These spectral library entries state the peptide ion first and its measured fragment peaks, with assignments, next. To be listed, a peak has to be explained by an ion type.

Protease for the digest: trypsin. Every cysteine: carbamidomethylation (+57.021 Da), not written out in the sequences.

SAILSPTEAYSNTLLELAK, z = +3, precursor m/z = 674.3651
147.1130;0.34 y1, 157.0972;0.09 internal-SP-CO, 159.0764;0.33 b2,
171.1125;0.22 internal-PT-CO, 181.0974;0.08 internal-PT-H2O, 185.0922;0.07 internal-SP,
197.1280;0.07 internal-TL-H2O, 199.1078;0.26 internal-PT, 199.1808;0.25 internal-IL-CO,
200.1395;0.10 y2-H2O, 202.0834;0.08 internal-SN, 215.1390;0.10 internal-TL,
218.1504;0.31 y2, 227.1759;0.09 internal-IL, 243.1346;0.18 internal-LE,
244.1656;0.24 a3, 272.1608;1.00 b3, 302.1333;0.06 internal-TEA,
303.1327;0.07 internal-SNT, 310.1396;0.19 internal-PTE-H2O, 314.2048;0.08 y3-NH3,
328.1506;0.24 internal-PTE, 331.2339;0.31 y3, 356.2183;0.16 internal-LLE,
385.2473;0.07 b4, 415.1801;0.08 internal-SPTE, 442.2685;0.08 y4-H2O,
454.2659;0.07 b5-H2O, 460.2762;0.36 y4, 472.2788;0.14 b5,
562.2484;0.08 internal-PTEAY, 573.3596;0.53 y5, 686.4417;0.42 y6,
787.4925;0.18 y7, 884.5176;0.08 y8-NH3, 901.5463;0.35 y8,
970.5458;0.08 y9-H2O, 971.5488;0.20 y9-NH3, 988.5704;0.44 y9,
1134.5934;0.09 y10-NH3, 1205.6394;0.07 y11-NH3, 1222.6686;0.26 y11
Confidence: very high, 99%

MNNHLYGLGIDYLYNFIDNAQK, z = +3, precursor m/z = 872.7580
229.1178;0.05 internal-ID, 251.1032;0.15 internal-DY-CO, 257.1613;0.05 y2-H2O,
258.1447;0.15 y2-NH3, 275.1709;0.06 y2, 278.1134;0.15 internal-YN,
279.0970;0.07 internal-DY, 286.1401;0.18 internal-GID, 329.1812;0.05 y3-NH3,
343.1627;0.04 internal-IDN, 346.2095;0.17 y3, 391.1974;0.07 internal-LYN,
392.1826;0.05 internal-IDY, 443.2266;0.05 y4-NH3, 460.2517;0.41 y4,
469.1970;0.07 a4, 497.1924;0.13 b4, 500.7393;0.05 b9 2+,
575.2773;0.47 y5, 582.2831;0.06 a5, 610.2792;0.20 b5,
614.7958;0.21 b11 2+, 688.3651;0.53 y6, 696.3248;0.05 b12 2+,
773.3348;0.28 b6, 830.3657;0.14 b7, 835.4313;0.42 y7,
915.4476;0.05 a8, 932.4526;0.20 y8-NH3, 943.4493;0.39 b8,
949.4745;0.69 y8, 1000.4638;0.35 b9, 1095.5082;0.19 y9-NH3,
1112.5394;1.00 y9, 1225.6304;0.06 y10, 1228.5813;0.59 b11,
1388.6964;0.07 y11, 1391.6409;0.38 b12, 1504.7062;0.23 b13
Confidence: very high, 99%